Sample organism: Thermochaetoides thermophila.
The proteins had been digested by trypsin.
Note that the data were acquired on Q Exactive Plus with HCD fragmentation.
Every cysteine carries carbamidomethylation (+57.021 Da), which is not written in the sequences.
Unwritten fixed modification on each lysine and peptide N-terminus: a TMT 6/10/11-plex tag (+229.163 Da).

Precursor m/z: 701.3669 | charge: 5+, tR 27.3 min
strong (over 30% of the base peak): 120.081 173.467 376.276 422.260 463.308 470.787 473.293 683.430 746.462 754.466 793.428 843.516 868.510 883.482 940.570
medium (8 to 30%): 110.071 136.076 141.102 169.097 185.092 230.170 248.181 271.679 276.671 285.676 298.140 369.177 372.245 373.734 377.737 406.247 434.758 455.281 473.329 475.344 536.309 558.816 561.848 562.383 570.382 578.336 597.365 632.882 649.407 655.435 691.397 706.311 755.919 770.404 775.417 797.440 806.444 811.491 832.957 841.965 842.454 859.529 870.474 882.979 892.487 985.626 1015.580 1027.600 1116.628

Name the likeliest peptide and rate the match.
AATPLAGGFTPSSSTVM(+15.99)PAEAGTQSPPPSSVK
Certainty: near certain, 99%

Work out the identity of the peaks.
422.260: y6^2 | 746.462: y5 | 843.516: y6 | 868.510: b8 | 470.787: y7^2 | 473.293: b3 | 683.430: b5 | 376.276: y1 | 120.081: F immonium | 940.570: y7 | 754.466: b6 | 230.170: tag ion | 649.407: y4 | 578.336: y9^2 | 1116.628: b10 | 373.734: y5^2 | 811.491: b7 | 1015.580: b9 | 455.281: b3-H2O | 562.383: y3 | 298.140: int. PAE | 169.097: int. PA | 185.092: int. PS | 475.344: y2 | 372.245: b2 | 1027.600: y8 | 369.177: int. PAEA | 141.102: int. PA-CO | 655.435: a5

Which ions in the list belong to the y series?
y1, y2, y3, y4, y5, y6, y7, y8 and y9.

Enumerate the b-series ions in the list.
b2, b3, b5, b6, b7, b8, b9 and b10.

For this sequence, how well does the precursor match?
Since the calculated m/z is 701.3686, the error works out to -2.4 ppm.

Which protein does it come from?
Uncharacterized protein (CTHT_0028760, G0S7T6, Chaetomium thermophilum), residues 62 to 93.